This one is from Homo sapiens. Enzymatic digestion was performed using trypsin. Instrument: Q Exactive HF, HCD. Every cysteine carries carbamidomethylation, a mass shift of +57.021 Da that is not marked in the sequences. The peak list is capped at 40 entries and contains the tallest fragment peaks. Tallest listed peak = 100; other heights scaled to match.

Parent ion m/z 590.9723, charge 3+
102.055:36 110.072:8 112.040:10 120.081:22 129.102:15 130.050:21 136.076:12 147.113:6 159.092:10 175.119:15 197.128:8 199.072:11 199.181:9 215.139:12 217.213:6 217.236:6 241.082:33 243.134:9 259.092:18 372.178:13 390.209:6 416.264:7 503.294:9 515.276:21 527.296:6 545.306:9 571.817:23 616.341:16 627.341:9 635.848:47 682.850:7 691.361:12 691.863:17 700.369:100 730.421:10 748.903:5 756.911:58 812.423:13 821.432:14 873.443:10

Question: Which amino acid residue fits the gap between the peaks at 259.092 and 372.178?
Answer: It works out to 113.086, which fits leucine or isoleucine (L/I) (residue mass 113.084).

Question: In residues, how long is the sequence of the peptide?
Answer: Peptide length = 14 residues.

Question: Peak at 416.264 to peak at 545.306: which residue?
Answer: A residue mass of 129.043, that of glutamate (E), matches the observed gap of 129.042.

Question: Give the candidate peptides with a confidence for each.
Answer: [Acetyl]-SELEQLRQEAEQLR
Estimated probability: 99%

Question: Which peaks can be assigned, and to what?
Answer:
175.12 → y1
416.26 → y3
545.31 → y4
616.34 → y5
873.44 → y7
515.28 → y8++
571.82 → y9++
635.85 → y10++
700.37 → y11++
756.91 → y12++
821.43 → y13++
130.05 → b1
259.09 → b2
372.18 → b3
527.30 → y4-H2O
691.36 → y11-H2O++
691.86 → y11-NH3++
812.42 → y13-H2O++
241.08 → b2-H2O
102.06 → a1
215.14 → internal EL-CO
243.13 → internal EL

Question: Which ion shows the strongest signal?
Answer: m/z 700.369 is identified as y11++, representing the last 11 residues (EQLRQEAEQLR), charge 2+.

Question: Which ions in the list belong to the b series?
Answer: b1, b2 and b3.

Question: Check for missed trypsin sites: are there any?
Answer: The peptide has 1, after R7.

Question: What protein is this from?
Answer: Guanine nucleotide-binding protein G(I)/G(S)/G(T) subunit beta-2 (GNB2, P62879), residues 2 to 15; number of other genes with the same peptide: 1.